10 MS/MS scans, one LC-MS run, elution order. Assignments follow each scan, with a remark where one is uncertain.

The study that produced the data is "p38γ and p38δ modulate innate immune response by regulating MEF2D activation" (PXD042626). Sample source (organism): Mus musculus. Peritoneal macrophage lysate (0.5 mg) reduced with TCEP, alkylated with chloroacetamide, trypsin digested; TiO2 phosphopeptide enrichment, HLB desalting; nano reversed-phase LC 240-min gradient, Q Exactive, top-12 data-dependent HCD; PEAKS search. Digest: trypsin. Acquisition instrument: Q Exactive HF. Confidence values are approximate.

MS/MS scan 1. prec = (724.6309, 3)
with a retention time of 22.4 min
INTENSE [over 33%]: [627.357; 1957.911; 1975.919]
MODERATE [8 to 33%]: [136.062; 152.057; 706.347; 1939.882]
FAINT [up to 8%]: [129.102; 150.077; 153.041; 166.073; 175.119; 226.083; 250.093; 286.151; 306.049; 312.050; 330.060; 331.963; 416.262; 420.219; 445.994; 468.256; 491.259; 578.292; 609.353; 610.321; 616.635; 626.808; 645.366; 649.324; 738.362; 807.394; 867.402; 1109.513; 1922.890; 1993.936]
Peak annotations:
y1 +R 175.119
y4 +TSG 420.219
y5 +A 491.259
y6 +S 578.292
y7 +A 649.324
y8 +G 706.347
y9 +T 807.394
y12 +SSQ 1109.513
b2 +ER 286.151
Suggested sequence: ERS[Phospho]RTGS[Phospho]ESSQTGASATSGR (confidence 30%); else ERS[Phospho]RT[Phospho]GSESSQTGASATSGR (confidence 20%); else ERSRT[Phospho]GS[Phospho]ESSQTGASATSGR (confidence 15%); else ERS[Phospho]RTGSESS[Phospho]QTGASATSGR (confidence 5%); else another sequence or form (confidence 30%)

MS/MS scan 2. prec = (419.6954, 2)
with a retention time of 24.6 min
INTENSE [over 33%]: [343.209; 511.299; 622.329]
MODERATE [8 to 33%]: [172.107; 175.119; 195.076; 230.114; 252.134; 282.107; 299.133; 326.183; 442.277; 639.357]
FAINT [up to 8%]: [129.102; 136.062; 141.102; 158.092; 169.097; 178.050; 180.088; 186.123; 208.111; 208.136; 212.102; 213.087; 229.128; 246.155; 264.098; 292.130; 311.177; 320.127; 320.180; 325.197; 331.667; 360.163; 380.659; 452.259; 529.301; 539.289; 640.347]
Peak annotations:
y1 +R 175.119
y2 +A 246.155
y3 +P 343.209
y4 +V 442.277
b2 +TQ 230.114
y1-NH3 158.092
y2-NH3 229.128
y3-H2O 325.197
y3-NH3 326.183
y5-H3PO4 511.299
y6-H3PO4 639.357
y6-H3PO4(2+) 320.180
y6-H2O(2+) 360.163
b2-H2O 212.102
b2-NH3 213.087
b3-H3PO4 299.133
internal PA-CO 141.102
internal PA 169.097
Suggested sequence: TQS[Phospho]VPAR (confidence 99%)
Mods: phosphorylation on S3 | Molecular formula: C31H56N11O14P | Precursor mass error: +2.0 ppm | Residues the ladder does not order: T1-Q2

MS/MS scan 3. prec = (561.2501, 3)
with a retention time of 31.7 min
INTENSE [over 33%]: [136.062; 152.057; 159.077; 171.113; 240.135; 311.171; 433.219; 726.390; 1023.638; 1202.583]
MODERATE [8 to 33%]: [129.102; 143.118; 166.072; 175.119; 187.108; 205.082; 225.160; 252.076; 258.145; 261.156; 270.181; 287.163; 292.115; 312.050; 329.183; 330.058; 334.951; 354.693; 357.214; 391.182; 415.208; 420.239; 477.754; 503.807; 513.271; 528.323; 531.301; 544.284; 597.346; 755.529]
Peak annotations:
y1 +R 175.119
y5(2+) 287.163
y11 1202.583
b2 +AS 159.077
Suggested sequence: ASGS[Phospho]PSAVQEDGRGQR (confidence 85%); else another sequence or form (confidence 15%)
Mods: phosphorylation on S4 | Molecular formula: C62H105N24O29P | Precursor mass error: +4.0 ppm | Residues the ladder does not order: A1-S2, G3-P5, S6-D11, G12-Q15

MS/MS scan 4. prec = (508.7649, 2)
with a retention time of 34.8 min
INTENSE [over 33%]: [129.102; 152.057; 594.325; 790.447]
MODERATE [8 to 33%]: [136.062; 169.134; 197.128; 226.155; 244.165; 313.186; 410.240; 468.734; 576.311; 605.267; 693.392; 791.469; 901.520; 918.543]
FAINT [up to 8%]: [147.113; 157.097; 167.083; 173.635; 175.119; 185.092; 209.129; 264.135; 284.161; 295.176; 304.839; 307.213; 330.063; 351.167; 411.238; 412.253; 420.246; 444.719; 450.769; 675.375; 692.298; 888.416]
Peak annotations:
y1 +K 147.113
y2 +P 244.165
y5 +PPS[Phospho] 605.267
y6 +S 692.298
y8 +PV 888.416
y8(2+) 444.719
b2 +KP 226.155
b4 +VS 412.253
y1-H2O 129.102
y3-H3PO4 313.186
y4-H3PO4 410.240
y6-H3PO4 594.325
y7-H3PO4 693.392
y8-H3PO4 790.447
b2-NH3 209.129
b3-H2O 307.213
b6-NH3(2+) 295.176
b7-H3PO4 675.375
internal SP-CO 157.097
internal SP-H2O 167.083
internal PV-CO 169.134
internal SP 185.092
internal PV 197.128
internal PVS 284.161
Suggested sequence: KPVSPPS[Phospho]PK (confidence 99%)
Mods: phosphorylation on S7 | Molecular formula: C43H74N11O15P | Precursor mass error: +4.8 ppm | Residues the ladder does not order: P5-S7

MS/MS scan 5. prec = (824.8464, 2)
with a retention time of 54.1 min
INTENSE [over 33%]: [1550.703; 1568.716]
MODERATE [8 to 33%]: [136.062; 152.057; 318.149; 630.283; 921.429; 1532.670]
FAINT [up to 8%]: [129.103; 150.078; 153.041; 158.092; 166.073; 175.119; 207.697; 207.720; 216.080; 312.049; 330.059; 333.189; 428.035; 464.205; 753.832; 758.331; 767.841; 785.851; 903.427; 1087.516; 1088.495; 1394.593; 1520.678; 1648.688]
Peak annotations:
y1 +R 175.119
y3 +GT 333.189
y9 921.429
b3 +RFC[Carbamidomethyl] 464.205
y1-NH3 158.092
y9-H2O 903.427
y11-H3PO4 1087.516
y13-H3PO4 1394.593
b5-H3PO4 630.283
parent 1648.688
Suggested sequence: RFC[Carbamidomethyl]PS[Phospho]PSTSSEGTR (confidence 90%)
Mods: carbamidomethylation on C3 and phosphorylation on S5 | Molecular formula: C63H102N21O27PS | Precursor mass error: +4.3 ppm | Residues the ladder does not order: R1-C3, P4-S5, P6-E11, G12-T13

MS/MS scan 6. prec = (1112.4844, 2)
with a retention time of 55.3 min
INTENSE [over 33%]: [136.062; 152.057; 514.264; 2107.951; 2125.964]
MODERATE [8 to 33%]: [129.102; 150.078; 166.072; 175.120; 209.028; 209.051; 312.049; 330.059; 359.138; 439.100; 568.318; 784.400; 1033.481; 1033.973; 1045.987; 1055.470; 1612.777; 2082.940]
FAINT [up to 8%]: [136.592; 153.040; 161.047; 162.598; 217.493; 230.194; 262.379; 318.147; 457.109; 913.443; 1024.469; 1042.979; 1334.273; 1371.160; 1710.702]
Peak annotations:
y1 +R 175.120
y5 568.318
y7 +SE 784.400
y14 1710.702
b4 514.264
Suggested sequence: RLEDS[Phospho]EREETDSEPQAPR (confidence 40%); else RLEDSEREET[Phospho]DSEPQAPR (confidence 20%); else another sequence or form (confidence 40%)

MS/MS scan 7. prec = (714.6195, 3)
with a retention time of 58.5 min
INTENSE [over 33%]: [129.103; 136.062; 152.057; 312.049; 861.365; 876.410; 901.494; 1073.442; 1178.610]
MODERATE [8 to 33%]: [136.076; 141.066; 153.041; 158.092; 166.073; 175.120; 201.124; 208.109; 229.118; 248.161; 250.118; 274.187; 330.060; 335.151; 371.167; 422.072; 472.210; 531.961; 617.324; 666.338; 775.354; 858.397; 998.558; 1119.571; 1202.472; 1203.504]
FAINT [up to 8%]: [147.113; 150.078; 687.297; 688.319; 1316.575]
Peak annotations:
y1 +R 175.120
y2 +C[Carbamidomethyl] 335.151
y3 +H 472.210
y5 +SQ 687.297
y7 +SS 861.365
y9 +PD 1073.442
a2 158.092
immonium Y 136.076
Suggested sequence: NAYS[Phospho]SSHLEPDSSSQHC[Carbamidomethyl]R (confidence 40%); else NAYSS[Phospho]SHLEPDSSSQHC[Carbamidomethyl]R (confidence 25%); else NAYSSS[Phospho]HLEPDSSSQHC[Carbamidomethyl]R (confidence 10%); else NAY[Phospho]SSSHLEPDSSSQHC[Carbamidomethyl]R (confidence 10%)

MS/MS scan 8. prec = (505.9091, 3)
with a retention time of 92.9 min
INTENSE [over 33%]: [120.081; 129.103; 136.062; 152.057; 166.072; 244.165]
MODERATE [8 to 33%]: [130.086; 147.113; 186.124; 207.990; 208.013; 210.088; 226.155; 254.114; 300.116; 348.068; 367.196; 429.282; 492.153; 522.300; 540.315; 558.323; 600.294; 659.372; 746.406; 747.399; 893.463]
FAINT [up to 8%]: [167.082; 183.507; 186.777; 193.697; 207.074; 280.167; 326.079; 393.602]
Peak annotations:
y1 +K 147.113
y2 +P 244.165
y4 +GK 429.282
y5 +E 558.323
y6 +T 659.372
y7 +S 746.406
y1-H2O 129.103
y1-NH3 130.086
y2-H2O 226.155
y5-H2O 540.315
b5-H2O 492.153
immonium F 120.081
Suggested sequence: ASS[Phospho]PSLFSTEGKPK (confidence 65%); else AS[Phospho]SPSLFSTEGKPK (confidence 25%); else ASSPS[Phospho]LFSTEGKPK (confidence 5%)

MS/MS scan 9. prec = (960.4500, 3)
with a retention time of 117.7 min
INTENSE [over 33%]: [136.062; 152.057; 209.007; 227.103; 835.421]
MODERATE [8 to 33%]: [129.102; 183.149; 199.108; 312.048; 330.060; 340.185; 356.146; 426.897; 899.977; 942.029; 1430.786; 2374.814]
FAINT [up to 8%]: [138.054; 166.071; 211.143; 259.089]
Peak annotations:
y7 835.421
y12 1430.786
b2 +LP 211.143
b3 +E 340.185
y1-H2O 129.102
y15-NH3(2+) 899.977
a2 183.149
internal PEE 356.146
Suggested sequence: LPEEPS[Phospho]SEDEQQPEKKLPVTFEDK (confidence 30%); else LPEEPSS[Phospho]EDEQQPEKKLPVTFEDK (confidence 30%); else another sequence or form (confidence 40%)

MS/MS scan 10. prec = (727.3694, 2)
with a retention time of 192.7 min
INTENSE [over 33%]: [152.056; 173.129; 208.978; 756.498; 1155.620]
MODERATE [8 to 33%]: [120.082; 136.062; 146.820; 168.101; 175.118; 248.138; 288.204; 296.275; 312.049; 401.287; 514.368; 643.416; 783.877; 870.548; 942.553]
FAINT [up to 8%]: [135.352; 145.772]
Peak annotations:
y1 +R 175.118
y2 +L 288.204
y3 +L 401.287
y4 +L 514.368
y5 +E 643.416
y6 +L 756.498
y8 +AD 942.553
y11-H3PO4 1155.620
a2 173.129
Suggested sequence: SLGSS[Phospho]ADLELLLR (confidence 55%); else SLGS[Phospho]SADLELLLR (confidence 40%)